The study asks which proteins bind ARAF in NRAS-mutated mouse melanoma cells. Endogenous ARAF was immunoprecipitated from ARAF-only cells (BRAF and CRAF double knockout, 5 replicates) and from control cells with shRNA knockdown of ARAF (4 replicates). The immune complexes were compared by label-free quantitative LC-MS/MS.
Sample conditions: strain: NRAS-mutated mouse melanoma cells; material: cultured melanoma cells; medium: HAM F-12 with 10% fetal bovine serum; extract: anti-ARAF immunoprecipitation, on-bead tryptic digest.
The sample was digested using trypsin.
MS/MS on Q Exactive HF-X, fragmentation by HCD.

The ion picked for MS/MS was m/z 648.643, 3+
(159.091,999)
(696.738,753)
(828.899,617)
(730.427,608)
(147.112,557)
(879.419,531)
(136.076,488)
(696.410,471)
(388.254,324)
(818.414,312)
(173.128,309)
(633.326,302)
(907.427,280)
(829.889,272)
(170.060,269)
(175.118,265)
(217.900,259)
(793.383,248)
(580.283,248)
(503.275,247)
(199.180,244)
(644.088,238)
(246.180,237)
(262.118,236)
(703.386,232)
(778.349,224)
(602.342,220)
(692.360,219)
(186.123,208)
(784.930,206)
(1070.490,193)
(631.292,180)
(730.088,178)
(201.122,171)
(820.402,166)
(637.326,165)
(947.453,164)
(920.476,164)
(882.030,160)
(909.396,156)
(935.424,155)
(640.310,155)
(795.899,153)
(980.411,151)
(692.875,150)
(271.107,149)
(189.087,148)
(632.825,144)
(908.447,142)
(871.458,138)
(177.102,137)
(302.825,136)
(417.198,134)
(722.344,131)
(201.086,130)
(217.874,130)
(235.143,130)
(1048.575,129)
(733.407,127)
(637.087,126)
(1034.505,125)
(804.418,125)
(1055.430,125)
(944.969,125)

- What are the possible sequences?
  WTTYRSMAEDTVDAAVK (prob. 99%)

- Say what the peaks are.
  imm W at 159.091, y15 2+ at 828.899, y1 at 147.112, y16 2+ at 879.419, imm Y at 136.076, y4 at 388.254, y8 at 818.414, y5 at 503.275, y2 at 246.180, y7 at 703.386, b6-NH3 at 778.349, y6 at 602.342, y15-NH3 2+ at 820.402, y9 at 947.453, b7-NH3 at 909.396, b8-NH3 at 980.411

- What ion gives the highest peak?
  The peak at m/z 159.091 belongs to imm W, i.e. the immonium ion of tryptophan.

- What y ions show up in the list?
  y1, y2, y4, y5, y6, y7, y8, y9, y15 and y16.